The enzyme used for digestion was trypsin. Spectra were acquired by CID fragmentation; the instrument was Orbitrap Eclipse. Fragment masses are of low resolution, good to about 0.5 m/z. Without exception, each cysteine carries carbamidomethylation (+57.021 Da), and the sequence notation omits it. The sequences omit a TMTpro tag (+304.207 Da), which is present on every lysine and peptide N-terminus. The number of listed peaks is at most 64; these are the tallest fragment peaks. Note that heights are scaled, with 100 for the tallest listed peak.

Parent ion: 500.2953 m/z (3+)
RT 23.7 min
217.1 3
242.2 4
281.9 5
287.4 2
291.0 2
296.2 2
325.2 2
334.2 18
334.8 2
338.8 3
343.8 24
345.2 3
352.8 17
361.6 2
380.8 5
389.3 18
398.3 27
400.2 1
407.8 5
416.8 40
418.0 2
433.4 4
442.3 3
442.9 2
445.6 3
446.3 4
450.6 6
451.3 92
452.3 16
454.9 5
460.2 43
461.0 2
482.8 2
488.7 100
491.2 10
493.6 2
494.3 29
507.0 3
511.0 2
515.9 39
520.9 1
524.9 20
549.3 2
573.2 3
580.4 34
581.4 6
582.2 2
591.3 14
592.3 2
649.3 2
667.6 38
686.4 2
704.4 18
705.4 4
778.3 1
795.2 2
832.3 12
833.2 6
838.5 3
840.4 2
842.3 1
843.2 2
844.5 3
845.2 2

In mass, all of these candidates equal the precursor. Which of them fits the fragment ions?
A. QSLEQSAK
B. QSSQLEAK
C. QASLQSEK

C - QASLQSEK. b and y ions matched to peaks: 2 for A, 3 for B and 12 for C.

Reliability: 99%
Ion assignments: 451.3 is y1, 460.2 is b6++, 416.8 is b5++, 515.9 is b7-H2O++, 580.4 is y2, 494.3 is precursor-H2O+++, 398.3 is y4++, 343.8 is b4-H2O++, 524.9 is b7++ or y7-H2O++, 704.4 is b4, 389.3 is y4-H2O++, 334.2 is y3++, 352.8 is b4++, 452.3 is y1 isotope, 591.3 is b3, 832.3 is b5, 833.2 is b5 isotope, 581.4 is y2 isotope, 407.8 is b5-H2O++, 454.9 is y5++, 705.4 is b4 isotope, 573.2 is b3-H2O, 592.3 is b3 isotope